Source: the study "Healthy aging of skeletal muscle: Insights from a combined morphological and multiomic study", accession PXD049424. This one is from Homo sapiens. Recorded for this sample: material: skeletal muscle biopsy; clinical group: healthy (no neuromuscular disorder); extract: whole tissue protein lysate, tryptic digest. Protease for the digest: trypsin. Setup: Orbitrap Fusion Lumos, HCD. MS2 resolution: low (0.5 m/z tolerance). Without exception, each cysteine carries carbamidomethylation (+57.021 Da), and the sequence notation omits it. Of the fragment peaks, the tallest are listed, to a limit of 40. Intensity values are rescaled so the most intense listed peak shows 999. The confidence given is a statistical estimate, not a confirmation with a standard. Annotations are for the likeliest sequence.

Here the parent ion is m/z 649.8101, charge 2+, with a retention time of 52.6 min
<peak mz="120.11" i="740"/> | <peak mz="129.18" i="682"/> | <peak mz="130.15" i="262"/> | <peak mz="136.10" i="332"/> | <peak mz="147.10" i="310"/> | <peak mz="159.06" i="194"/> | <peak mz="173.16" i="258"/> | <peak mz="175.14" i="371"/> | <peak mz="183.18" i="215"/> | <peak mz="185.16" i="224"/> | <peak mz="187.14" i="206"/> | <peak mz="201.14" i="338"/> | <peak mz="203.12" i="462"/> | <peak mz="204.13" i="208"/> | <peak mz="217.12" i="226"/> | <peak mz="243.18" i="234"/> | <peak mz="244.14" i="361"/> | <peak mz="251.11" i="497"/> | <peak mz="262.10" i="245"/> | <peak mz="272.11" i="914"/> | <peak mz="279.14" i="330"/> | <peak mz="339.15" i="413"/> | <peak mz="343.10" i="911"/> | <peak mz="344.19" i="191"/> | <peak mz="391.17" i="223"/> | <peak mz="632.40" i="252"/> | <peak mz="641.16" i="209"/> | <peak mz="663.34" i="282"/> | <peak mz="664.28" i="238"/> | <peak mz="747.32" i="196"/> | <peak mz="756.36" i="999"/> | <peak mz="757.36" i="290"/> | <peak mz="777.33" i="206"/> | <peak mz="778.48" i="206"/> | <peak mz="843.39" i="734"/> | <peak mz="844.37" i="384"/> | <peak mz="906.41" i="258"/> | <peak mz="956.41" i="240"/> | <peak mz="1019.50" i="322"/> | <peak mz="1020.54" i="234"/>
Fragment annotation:
- y1 +R, 175.14
- y6, 756.36
- y7 +S, 843.39
- y8 +L, 956.41
- b2 +(fo)-DG, 201.14
- b3 +A, 272.11
- b4 +A, 343.10
- a2, 173.16
- a3, 244.14
- immonium W, 159.06
- y6 13C, 757.36
- y7 13C, 844.37
Best candidate: (fo)-DGAALSPSPNWR (prob. 0.85)
Molecular formula: C56H83N17O19 | Calculated monoisotopic mass: 1297.6051 Da | Matched intensity: 42% | Bonds covered: 6 of 11 | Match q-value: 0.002 | Protein: Titin (TTN, Q8WZ42) | Residues: 4514-4525 | Species: Homo sapiens | Neutral mass: 1297.606 Da